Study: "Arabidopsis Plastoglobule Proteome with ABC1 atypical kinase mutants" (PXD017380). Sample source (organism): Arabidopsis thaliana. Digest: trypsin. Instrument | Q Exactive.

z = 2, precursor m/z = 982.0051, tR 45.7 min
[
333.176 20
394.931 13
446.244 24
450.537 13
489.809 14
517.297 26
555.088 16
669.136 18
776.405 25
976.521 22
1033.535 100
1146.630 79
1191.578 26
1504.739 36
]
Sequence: LVVM(ox)DNELGSLMQALEGK
Est. probability: 90%
Modifications: oxidation on M4 | Error: +7.9 ppm | Intensity explained: 71% | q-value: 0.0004 | Observed mass: 1961.996 Da
Fragment assignments: 333.18 y3 | 517.30 y5 | 776.41 y7 | 976.52 y9 | 1033.54 y10 | 1146.63 y11 | 1504.74 y14